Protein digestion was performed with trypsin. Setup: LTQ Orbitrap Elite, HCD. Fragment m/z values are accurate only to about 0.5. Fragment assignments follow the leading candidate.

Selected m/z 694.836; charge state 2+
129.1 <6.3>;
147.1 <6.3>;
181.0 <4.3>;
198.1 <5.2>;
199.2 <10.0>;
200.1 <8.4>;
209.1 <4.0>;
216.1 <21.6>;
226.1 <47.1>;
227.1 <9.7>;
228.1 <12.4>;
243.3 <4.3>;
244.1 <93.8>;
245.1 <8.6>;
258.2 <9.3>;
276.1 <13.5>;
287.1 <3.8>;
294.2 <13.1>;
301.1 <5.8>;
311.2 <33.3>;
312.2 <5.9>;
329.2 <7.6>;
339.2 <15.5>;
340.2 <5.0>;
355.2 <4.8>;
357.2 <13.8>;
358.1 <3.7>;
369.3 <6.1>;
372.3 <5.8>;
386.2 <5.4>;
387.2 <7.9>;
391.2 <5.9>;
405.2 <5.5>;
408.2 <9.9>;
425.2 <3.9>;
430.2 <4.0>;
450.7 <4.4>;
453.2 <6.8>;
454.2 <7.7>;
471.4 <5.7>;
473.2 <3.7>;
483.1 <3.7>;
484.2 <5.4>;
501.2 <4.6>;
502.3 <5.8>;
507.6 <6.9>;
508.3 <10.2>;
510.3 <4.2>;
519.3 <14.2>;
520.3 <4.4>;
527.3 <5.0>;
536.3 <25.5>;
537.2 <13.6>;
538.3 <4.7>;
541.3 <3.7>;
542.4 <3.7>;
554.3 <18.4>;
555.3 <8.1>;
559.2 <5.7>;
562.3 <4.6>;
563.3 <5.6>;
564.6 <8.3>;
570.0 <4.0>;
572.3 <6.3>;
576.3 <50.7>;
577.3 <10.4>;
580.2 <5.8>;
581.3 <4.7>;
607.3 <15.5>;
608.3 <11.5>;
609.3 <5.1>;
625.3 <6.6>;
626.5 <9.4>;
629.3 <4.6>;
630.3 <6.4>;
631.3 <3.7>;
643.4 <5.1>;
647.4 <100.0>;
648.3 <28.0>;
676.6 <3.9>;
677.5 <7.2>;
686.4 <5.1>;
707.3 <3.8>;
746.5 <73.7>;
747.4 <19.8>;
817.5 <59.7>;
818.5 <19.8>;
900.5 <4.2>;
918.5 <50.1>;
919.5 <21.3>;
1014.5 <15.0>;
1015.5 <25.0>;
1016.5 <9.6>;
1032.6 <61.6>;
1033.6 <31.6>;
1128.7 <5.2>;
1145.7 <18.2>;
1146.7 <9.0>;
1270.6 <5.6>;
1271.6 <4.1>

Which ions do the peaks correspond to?
147.1 y1, 276.1 y2, 405.2 y3, 519.3 y4, 576.3 y5, 647.4 y6, 746.5 y7, 817.5 y8, 918.5 y9, 1032.6 y10, 1145.7 y11, 244.1 b2, 357.2 b3, 471.4 b4, 572.3 b5, 643.4 b6, 129.1 y1-H2O, 258.2 y2-H2O, 387.2 y3-H2O, 501.2 y4-H2O, 502.3 y4-NH3, 559.2 y5-NH3, 629.3 y6-H2O, 900.5 y9-H2O, 1014.5 y10-H2O, 1015.5 y10-NH3, 1128.7 y11-NH3, 226.1 b2-H2O, 339.2 b3-H2O, 453.2 b4-H2O, 454.2 b4-NH3, 554.3 b5-H2O, 625.3 b6-H2O, 216.1 a2, 329.2 a3, 358.1 b3 13C, 520.3 y4 13C, 577.3 y5 13C, 648.3 y6 13C, 747.4 y7 13C, 818.5 y8 13C, 919.5 y9 13C, 1016.5 y10-NH3 13C, 1033.6 y10 13C, 1146.7 y11 13C

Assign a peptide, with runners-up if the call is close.
ENINTAVAGNEEK (0.99)

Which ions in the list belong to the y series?
y1, y2, y3, y4, y5, y6, y7, y8, y9, y10 and y11.

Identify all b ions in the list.
b2, b3, b4, b5 and b6.

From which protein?
Stage III sporulation protein AH (Ccel_1909, B8I3B4, Ruminiclostridium cellulolyticum), residues 57 to 69.

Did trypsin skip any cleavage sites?
Missed sites: 0.